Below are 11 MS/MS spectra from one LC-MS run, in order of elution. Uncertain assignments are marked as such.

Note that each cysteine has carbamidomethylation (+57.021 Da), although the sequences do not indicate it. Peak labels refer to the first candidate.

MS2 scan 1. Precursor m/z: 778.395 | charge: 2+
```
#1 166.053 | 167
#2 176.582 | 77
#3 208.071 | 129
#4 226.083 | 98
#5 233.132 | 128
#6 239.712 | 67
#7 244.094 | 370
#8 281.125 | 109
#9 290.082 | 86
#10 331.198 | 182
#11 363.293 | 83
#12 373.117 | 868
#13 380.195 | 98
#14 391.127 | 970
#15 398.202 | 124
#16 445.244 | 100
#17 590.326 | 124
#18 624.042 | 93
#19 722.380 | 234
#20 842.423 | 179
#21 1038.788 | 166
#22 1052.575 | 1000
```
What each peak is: 331.20 = y3, 445.24 = y4, 1052.58 = y11, 244.09 = b2, 391.13 = b3, 226.08 = b2-H2O, 373.12 = b3-H2O, 398.20 = int(PSVN)
First choice: ENM(+15.99)IPIGGPSVNPSK
Chance of being right: 90%
Not ruled out: nothing close

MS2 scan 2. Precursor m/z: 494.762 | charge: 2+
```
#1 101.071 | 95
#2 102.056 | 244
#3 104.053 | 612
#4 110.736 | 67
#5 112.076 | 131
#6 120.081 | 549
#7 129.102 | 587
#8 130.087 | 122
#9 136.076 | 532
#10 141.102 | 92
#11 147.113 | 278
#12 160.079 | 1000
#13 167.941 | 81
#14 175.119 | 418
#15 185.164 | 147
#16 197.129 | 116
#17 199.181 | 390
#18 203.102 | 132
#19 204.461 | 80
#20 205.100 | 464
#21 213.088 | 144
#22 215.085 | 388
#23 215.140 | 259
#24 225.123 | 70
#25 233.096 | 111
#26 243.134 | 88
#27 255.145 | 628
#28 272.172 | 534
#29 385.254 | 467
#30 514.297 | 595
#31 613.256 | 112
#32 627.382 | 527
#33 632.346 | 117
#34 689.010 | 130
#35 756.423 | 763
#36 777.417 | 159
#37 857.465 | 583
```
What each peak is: 175.12 = y1, 272.17 = y2, 385.25 = y3, 514.30 = y4, 627.38 = y5, 756.42 = y6, 857.47 = y7, 233.10 = b2, 255.15 = y2-NH3, 215.09 = b2-H2O, 205.10 = a2, 215.14 = int(EI-CO), 225.12 = int(EI-H2O), 243.13 = int(EI), 102.06 = immonium E, 104.05 = immonium M
First choice: MTEIEIPR
Chance of being right: 99%
Not ruled out: nothing close

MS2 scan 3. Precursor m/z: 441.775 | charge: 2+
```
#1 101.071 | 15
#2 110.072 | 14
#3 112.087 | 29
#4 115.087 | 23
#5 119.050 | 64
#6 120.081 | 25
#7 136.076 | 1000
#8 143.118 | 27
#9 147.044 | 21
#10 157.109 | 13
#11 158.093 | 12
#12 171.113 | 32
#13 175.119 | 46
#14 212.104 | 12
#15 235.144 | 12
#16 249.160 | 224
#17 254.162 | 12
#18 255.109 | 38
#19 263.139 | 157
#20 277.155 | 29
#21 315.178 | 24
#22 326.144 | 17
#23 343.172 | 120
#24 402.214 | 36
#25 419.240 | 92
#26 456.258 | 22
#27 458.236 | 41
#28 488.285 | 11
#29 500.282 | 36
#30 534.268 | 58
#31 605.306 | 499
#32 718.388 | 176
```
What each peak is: 175.12 = y1, 500.28 = y4, 171.11 = b2, 157.11 = y1-H2O, 158.09 = y1-NH3, 143.12 = a2, 112.09 = immonium R-NH3
First choice: AVVIPLDR
Chance of being right: 90%
Not ruled out: nothing close
Probably mixed in: YLADRPF, charge 2, m/z 441.23; its peaks: 263.14 = y2, 277.16 = b2, 419.24 = y3, 534.27 = y4, 605.31 = y5, 718.39 = y6

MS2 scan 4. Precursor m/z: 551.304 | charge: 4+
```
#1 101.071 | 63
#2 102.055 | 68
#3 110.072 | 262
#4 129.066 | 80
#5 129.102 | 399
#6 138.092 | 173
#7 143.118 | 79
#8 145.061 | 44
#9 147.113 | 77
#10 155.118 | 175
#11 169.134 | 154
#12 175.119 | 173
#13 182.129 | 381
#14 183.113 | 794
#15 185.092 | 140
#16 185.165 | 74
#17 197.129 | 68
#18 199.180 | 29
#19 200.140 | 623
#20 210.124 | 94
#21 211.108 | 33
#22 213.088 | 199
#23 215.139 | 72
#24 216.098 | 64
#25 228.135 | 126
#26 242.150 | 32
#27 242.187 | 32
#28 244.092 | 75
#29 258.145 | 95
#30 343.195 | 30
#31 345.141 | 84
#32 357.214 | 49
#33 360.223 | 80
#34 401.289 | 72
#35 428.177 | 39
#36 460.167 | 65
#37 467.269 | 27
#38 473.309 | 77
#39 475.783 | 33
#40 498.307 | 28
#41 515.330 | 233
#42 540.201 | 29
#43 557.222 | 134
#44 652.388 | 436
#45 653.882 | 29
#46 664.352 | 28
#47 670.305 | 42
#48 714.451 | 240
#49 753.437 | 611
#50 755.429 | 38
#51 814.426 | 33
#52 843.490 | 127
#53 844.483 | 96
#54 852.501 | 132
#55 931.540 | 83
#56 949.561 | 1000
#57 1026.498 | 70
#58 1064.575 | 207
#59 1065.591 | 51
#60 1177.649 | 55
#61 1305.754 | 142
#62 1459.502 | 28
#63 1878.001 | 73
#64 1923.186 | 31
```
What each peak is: 175.12 = y1, 401.29 = y3, 515.33 = y4, 652.39 = y5, 753.44 = y6, 852.50 = y7, 949.56 = y8, 1064.58 = y9, 1177.65 = y10, 1305.75 = y11, 1878.00 = y16, 228.14 = b2, 498.31 = y4-NH3, 931.54 = y8-H2O, 210.12 = b2-H2O, 211.11 = b2-NH3, 101.07 = a1, 200.14 = a2, 169.13 = int(VP-CO), 185.09 = int(PD-CO), 197.13 = int(VP), 213.09 = int(PD), 216.10 = int(TN), 242.19 = int(IK), 244.09 = int(NE), 345.14 = int(TNE), 357.21 = int(KID), 428.18 = int(PDTN), 460.17 = int(DTNE), 557.22 = int(PDTNE), 670.31 = int(PDTNEI), 102.06 = immonium E, 110.07 = immonium H
First choice: QVPDTNEIKIDPVTHNLIR
Chance of being right: 99%
Not ruled out: nothing close
Probably mixed in: SGLEGAILNVK, charge 2, m/z 550.82; its peaks: 145.06 = b2, 147.11 = y1, 258.15 = b3, 360.22 = y3, 473.31 = y4, 714.45 = y7, 843.49 = y8

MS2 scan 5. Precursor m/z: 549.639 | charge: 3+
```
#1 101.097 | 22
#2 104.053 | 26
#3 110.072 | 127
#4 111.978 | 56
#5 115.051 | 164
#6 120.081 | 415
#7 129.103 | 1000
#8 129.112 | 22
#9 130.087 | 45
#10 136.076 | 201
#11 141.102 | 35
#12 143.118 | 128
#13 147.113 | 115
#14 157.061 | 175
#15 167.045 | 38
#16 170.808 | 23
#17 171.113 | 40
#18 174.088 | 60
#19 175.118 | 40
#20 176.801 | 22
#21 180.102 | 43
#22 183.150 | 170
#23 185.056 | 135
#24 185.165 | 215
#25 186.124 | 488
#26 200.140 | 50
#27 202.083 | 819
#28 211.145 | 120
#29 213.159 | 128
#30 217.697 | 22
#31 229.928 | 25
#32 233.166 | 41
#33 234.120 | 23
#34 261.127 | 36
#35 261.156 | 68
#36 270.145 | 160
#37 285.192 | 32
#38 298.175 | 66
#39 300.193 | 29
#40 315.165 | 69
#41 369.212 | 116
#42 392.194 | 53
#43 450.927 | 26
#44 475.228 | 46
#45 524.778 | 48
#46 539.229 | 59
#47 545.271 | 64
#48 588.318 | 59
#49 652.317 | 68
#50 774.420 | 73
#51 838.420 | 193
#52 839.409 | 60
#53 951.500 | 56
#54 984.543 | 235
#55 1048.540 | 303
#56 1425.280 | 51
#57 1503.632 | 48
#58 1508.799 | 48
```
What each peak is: 147.11 = y1, 261.16 = y2, 392.19 = y3, 539.23 = y4, 652.32 = y5, 838.42 = y7, 951.50 = y8, 1048.54 = y9, 524.78 = y9++, 202.08 = b2, 315.17 = b3, 129.10 = y1-H2O, 130.09 = y1-NH3, 588.32 = y5-CH4SO, 774.42 = y7-CH4SO, 185.06 = b2-NH3, 174.09 = a2, 285.19 = int(VGK), 298.18 = int(PLS), 300.19 = int(LSV), 104.05 = immonium M
First choice: SNIVGKPLSVLM(+15.99)MNK
Chance of being right: 95%
Not ruled out: nothing close

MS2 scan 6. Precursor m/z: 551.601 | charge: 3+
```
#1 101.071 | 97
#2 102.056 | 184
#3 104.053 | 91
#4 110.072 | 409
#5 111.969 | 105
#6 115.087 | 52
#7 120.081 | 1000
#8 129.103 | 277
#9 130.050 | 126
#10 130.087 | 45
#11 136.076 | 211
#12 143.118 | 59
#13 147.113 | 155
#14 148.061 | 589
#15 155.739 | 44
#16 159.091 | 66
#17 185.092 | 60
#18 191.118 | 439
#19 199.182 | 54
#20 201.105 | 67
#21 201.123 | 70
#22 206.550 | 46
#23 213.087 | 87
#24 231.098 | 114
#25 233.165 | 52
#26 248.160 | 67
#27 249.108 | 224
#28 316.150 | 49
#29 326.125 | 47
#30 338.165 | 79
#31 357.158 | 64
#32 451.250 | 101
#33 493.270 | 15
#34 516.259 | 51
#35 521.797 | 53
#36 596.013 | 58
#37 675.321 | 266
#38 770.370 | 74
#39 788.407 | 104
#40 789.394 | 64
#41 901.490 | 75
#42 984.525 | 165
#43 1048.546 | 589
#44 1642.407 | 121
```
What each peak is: 148.06 = y1, 249.11 = y2, 675.32 = b5, 338.17 = b5++, 788.41 = b6, 901.49 = b7, 451.25 = b7++, 130.05 = y1-H2O, 231.10 = y2-H2O, 984.53 = b8-CH4SO, 516.26 = b8-NH3++, 357.16 = int(PMQ), 101.07 = immonium Q, 102.06 = immonium E, 104.05 = immonium M, 110.07 = immonium H, 120.08 = immonium F
First choice: KDFFHIIM(+15.99)PMQTE
Chance of being right: 75%
Not ruled out: KDFFHIIMPM(+15.99)QTE, probability 20%

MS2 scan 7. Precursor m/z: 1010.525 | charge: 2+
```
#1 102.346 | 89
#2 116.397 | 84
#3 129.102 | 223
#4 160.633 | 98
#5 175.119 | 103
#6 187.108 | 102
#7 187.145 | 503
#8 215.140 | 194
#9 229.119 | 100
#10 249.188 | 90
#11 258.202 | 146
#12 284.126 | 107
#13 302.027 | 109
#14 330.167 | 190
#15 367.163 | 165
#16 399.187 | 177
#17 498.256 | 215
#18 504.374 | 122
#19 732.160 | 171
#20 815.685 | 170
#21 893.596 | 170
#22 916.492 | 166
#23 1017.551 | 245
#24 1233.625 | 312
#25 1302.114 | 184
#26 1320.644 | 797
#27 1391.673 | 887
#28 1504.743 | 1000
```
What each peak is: 175.12 = y1, 916.49 = y8, 1017.55 = y9, 1233.63 = y11, 1320.64 = y12, 1391.67 = y13, 215.14 = b2, 330.17 = b3, 399.19 = b4-H2O, 498.26 = b5-H2O, 187.15 = a2, 187.11 = int(SV), 229.12 = int(LD)
First choice: TLDSVLASSETAQMQGLIR
Chance of being right: 90%
Not ruled out: nothing close

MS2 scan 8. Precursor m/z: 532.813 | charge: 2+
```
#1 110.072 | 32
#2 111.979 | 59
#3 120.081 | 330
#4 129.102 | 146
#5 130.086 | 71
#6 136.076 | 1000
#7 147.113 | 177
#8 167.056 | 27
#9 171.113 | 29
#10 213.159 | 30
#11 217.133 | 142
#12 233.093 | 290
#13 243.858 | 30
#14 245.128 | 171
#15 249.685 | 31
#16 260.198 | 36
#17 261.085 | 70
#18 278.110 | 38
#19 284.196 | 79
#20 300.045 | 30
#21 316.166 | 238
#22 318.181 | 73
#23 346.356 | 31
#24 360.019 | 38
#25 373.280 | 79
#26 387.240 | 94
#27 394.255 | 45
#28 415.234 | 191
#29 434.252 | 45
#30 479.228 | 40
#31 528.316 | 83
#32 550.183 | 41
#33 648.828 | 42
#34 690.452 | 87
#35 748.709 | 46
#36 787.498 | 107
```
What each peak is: 147.11 = y1, 260.20 = y2, 373.28 = y3, 690.45 = y6, 787.50 = y7, 394.26 = y7++, 278.11 = b2, 129.10 = y1-H2O, 130.09 = y1-NH3, 261.09 = b2-NH3, 171.11 = int(AV), 213.16 = int(VL), 217.13 = int(PF-CO), 245.13 = int(PF), 284.20 = int(AVL), 316.17 = int(PFA), 318.18 = int(FAV), 415.23 = int(PFAV), 528.32 = int(PFAVL), 120.08 = immonium F, 136.08 = immonium Y
First choice: YNPFAVLLK
Chance of being right: 98%
Not ruled out: nothing close

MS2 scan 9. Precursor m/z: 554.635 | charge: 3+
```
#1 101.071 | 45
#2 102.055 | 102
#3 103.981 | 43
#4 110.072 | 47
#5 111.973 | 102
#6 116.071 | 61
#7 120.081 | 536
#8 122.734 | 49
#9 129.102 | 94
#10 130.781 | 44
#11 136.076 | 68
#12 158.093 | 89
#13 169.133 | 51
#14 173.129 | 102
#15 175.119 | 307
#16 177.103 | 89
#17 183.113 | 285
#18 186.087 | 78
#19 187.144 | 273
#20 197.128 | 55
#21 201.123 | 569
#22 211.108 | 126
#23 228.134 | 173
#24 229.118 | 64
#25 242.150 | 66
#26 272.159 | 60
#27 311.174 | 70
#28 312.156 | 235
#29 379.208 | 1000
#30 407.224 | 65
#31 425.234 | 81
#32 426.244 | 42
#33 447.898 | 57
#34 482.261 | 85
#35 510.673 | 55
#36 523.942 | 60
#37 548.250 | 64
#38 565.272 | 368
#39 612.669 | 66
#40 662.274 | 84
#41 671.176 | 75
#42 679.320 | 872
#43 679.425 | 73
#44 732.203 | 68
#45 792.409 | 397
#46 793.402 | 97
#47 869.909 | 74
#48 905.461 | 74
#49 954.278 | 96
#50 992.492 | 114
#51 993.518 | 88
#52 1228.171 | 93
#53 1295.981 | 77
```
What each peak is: 175.12 = y1, 379.21 = y3, 565.27 = y5, 679.32 = y6, 792.41 = y7, 229.12 = b2, 158.09 = y1-NH3, 548.25 = y5-NH3, 211.11 = b2-H2O, 312.16 = b3-H2O, 482.26 = b5-H2O, 102.06 = a1, 201.12 = a2, 186.09 = int(NA), 228.13 = int(LN), 242.15 = int(IGA), 272.16 = int(TIG), 120.08 = immonium F
First choice: EVTIGAVSLLNADGFR
Chance of being right: 90%
Not ruled out: nothing close

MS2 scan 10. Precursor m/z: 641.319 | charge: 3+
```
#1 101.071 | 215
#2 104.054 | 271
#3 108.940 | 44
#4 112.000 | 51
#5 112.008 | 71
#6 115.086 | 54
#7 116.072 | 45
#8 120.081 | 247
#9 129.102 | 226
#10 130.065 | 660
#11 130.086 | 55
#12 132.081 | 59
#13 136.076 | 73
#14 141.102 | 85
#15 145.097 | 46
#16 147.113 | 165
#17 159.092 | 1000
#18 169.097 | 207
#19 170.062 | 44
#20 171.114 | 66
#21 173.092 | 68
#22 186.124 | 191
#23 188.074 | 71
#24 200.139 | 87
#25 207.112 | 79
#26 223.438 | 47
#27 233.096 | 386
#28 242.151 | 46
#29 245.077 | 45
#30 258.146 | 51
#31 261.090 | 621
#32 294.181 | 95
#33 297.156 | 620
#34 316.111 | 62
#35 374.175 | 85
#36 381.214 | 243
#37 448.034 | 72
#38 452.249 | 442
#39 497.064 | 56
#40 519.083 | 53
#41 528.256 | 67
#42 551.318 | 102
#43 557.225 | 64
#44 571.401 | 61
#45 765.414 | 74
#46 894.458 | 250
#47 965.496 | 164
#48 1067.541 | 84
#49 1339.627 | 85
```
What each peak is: 147.11 = y1, 294.18 = y2, 381.21 = y3, 452.25 = y4, 551.32 = y5, 765.41 = y7, 894.46 = y8, 965.50 = y9, 261.09 = b2, 374.18 = b3, 129.10 = y1-H2O, 130.09 = y1-NH3, 233.10 = a2, 141.10 = int(PA-CO), 145.10 = int(TA-CO), 169.10 = int(PA), 171.11 = int(VA), 173.09 = int(TA), 245.08 = int(ED), 258.15 = int(VAS), 297.16 = int(PAQ), 316.11 = int(AED), 101.07 = immonium Q, 104.05 = immonium M, 120.08 = immonium F, 159.09 = immonium W
First choice: MEIPAQWTAEDVVASFK
Chance of being right: 99%
Not ruled out: nothing close

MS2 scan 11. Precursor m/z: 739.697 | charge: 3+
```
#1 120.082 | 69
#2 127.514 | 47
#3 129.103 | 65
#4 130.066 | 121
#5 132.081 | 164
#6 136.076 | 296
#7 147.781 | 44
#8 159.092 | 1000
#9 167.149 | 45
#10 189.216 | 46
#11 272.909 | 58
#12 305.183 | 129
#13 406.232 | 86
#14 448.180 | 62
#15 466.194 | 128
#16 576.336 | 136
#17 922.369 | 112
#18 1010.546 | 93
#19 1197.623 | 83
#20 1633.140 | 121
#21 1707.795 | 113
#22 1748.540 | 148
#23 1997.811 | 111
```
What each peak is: 305.18 = y3, 406.23 = y4, 576.34 = y6, 1010.55 = y10, 922.37 = b9, 129.10 = y1-H2O, 136.08 = immonium Y, 159.09 = immonium W
First choice: EPSSTYAADVWGTLYGLTTGK
Chance of being right: 90%
Not ruled out: nothing close

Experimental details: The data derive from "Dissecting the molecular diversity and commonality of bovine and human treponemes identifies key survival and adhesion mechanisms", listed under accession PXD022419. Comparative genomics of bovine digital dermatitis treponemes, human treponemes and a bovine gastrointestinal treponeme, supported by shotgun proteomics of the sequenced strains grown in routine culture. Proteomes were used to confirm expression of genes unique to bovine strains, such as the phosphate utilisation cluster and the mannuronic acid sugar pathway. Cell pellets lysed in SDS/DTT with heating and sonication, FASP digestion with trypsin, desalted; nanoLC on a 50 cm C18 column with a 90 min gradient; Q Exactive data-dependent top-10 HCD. The sample: organism: Treponema pedis; material: cell pellet. Cleaved with trypsin. Mass spectrometer used: Q Exactive.